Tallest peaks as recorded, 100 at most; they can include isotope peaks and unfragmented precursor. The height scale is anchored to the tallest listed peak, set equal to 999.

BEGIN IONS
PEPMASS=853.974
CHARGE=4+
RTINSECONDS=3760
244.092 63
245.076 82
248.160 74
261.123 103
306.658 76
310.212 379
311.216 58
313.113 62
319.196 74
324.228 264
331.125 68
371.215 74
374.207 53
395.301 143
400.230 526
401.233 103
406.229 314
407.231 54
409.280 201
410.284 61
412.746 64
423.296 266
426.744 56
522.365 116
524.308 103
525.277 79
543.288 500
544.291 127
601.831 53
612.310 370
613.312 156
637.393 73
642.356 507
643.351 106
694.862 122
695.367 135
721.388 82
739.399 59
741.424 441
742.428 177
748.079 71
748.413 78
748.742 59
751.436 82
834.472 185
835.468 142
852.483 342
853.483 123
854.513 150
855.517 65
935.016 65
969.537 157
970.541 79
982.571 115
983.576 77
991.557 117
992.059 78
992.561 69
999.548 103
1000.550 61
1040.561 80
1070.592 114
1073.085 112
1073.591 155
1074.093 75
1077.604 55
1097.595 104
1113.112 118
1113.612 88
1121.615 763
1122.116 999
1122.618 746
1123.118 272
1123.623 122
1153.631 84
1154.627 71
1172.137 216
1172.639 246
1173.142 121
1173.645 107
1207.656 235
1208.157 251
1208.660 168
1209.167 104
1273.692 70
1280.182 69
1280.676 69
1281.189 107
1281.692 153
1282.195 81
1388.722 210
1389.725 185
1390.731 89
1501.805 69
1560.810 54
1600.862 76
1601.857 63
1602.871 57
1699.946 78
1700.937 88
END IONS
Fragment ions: 244.092: internal-GAD, 248.160: y2, 261.123: internal-PY, 310.212: internal-PLV, 311.216: internal-PLV+i, 313.113: internal-DNT-H2O, 319.196: y3, 324.228: b3, 331.125: internal-DNT, 371.215: y7^2, 374.207: internal-PYL, 395.301: a4, 406.229: y4, 407.231: y4+i, 409.280: internal-PLVV, 410.284: internal-PLVV+i, 423.296: b4, 522.365: b5, 524.308: internal-PLVVD, 525.277: y5-H2O, 543.288: y5, 544.291: y5+i, 637.393: b6, 642.356: y6, 741.424: y7, 742.428: y7+i, 748.079: y20^3, 748.413: y20^3+i, 748.742: y20^3+2i, 751.436: b7, 834.472: b8-H2O, 835.468: b8-H2O+i, 935.016: y17^2, 969.537: y9, 970.541: y9+i, 991.557: y18^2, 992.059: y18^2+i, 992.561: y18^2+2i, 999.548: b9, 1000.550: b9+i, 1070.592: b10, 1073.085: y19^2, 1073.591: y19^2+i, 1074.093: y19^2+2i, 1097.595: y11, 1121.615: y20^2, 1122.116: y20^2+i, 1122.618: y20^2+2i, 1123.118: y20^2+3i, 1153.631: b11-H2O, 1154.627: b11-H2O+i, 1172.137: y21^2, 1172.639: y21^2+i, 1173.142: y21^2+2i, 1173.645: y21^2+3i, 1207.656: y22^2, 1208.157: y22^2+i, 1208.660: y22^2+2i, 1209.167: y22^2+3i, 1280.182: b23^2, 1280.676: b23^2+i
Leading candidate: IPLVVDNTFATPYLLRPIEYGADIVVHSATK
Est. probability: 0.95
Next best: n/a
PTMs: none
Formula: C159H250N38O45
Calculated mass: 3411.8442 Da
Matched intensity: 70%
Backbone bonds with an ion: 20 of 30
Precursor neutral mass: 3411.867 Da

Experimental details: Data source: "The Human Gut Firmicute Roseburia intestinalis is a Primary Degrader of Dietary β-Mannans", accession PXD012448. The biological material was derived from Roseburia intestinalis L1-82. Conditions of this sample: strain: L1-82; genome: PRJNA30005; medium: YCFA with 0.5% glucose; time: mid-exponential phase. The sample was digested using trypsin. Run on Q Exactive, fragmented with HCD.